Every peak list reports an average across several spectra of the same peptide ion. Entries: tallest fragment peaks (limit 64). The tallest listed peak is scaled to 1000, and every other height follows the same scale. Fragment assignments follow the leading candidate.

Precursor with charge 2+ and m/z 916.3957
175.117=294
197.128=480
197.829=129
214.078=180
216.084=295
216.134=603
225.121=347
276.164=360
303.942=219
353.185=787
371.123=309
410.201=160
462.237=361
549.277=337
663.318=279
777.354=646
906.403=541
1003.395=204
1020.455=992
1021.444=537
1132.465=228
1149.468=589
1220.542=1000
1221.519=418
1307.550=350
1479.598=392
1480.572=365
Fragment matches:
175.12	y1+ +R
276.16	y2+ +T
462.24	y3+ +W
549.28	y4+ +S
663.32	y5+ +N
777.35	y6+ +N
906.40	y7+ +E
1020.46	y8+ +N
1149.47	y9+ +E
1220.54	y10+ +A
1307.55	y11+ +S
1479.60	y13+ +GN[+0.9840]
225.12	b2+ +Q[-17.0265]I
353.19	b3+ +Q
410.20	b4+ +G
1003.40	y8-NH3+
1132.47	y9-NH3+
197.13	a2+
1021.44	y8+ iso1
Match: Q[-17.0265]IQGN[+0.9840]SAENENNSWTR
Assignment confidence: confident, 99%
Explained intensity: 78%
Bonds covered: 14 of 15
From protein: Outer membrane porin C (ompC, P06996)
Protein positions: 80-95

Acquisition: Species sampled: Escherichia coli. Frag. method: HCD.